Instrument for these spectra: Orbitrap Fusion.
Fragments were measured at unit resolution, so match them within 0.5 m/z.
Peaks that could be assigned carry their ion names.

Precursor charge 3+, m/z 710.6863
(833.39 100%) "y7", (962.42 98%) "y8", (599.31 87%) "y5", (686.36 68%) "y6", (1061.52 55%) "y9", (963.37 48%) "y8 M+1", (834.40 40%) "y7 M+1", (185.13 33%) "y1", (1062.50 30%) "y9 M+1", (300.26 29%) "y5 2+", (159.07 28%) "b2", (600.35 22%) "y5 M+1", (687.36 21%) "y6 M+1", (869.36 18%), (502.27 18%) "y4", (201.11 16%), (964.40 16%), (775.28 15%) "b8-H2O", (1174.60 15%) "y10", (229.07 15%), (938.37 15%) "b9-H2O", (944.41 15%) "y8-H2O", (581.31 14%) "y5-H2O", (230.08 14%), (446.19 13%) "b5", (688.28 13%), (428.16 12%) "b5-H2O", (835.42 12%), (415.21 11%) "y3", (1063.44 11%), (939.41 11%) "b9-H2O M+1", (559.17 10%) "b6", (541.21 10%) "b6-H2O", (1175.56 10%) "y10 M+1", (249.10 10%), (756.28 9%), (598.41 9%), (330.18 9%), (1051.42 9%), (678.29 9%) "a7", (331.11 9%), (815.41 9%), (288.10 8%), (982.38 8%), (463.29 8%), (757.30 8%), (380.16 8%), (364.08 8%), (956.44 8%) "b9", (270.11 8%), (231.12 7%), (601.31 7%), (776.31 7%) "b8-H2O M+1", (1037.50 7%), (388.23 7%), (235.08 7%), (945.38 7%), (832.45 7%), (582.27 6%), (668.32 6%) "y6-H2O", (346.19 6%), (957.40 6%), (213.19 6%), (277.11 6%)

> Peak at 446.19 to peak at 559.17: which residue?
The spacing comes out at 112.98. That corresponds to leucine or isoleucine (L/I), residue mass 113.08.

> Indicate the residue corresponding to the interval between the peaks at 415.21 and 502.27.
gap=87.06; residue=serine (S); residue mass=87.03

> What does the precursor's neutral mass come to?
2129.037 Da. Working: subtract the proton mass 1.00728 from the m/z, then multiply by 3.

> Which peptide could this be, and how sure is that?
SAATDIFSYLVEFSPSMVR[Label:13C(6)15N(4)] (confidence 99%)

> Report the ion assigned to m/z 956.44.
That's b9 at m/z 956.44, in other words the first 9 residues (SAATDIFSY), charge 1+.

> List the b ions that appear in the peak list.
b2, b5, b6 and b9.